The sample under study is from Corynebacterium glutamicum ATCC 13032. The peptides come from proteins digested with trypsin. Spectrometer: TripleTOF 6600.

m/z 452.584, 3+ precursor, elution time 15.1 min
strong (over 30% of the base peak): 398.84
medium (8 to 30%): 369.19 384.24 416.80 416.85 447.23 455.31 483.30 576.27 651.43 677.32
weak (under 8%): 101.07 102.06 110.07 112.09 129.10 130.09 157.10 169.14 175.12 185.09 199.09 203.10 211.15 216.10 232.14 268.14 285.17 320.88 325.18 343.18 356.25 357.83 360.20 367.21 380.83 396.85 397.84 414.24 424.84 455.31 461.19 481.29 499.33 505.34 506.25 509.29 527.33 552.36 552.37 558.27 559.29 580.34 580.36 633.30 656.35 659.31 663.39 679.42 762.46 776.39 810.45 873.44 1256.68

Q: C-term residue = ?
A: Arginine, R.

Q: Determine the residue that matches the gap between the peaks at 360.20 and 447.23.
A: For a gap of 87.03, the match is serine (S), with residue mass 87.03.

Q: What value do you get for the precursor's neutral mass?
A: M = (m/z − 1.00728) × 3 = 1354.730 Da.

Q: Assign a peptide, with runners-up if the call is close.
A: VQRVPVTESQGR - confident

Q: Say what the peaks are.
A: 101.07 is immonium Q, 102.06 is immonium E, 112.09 is immonium R-17, 175.12 is y1, 232.14 is y2, 343.18 is y3-17, 356.25 is a3, 360.20 is y3, 367.21 is b3-17, 384.24 is b3, 447.23 is y4, 455.31 is a4, 481.29 is internal QRVP, 483.30 is b4, 552.37 is a5, 558.27 is y5-18, 576.27 is y5, 580.36 is b5, 651.43 is a6, 659.31 is y6-18, 677.32 is y6, 679.42 is b6, 762.46 is b7-18, 776.39 is y7, 873.44 is y8, 1256.68 is y11

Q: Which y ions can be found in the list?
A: y1, y2, y3, y4, y5, y6, y7, y8 and y11.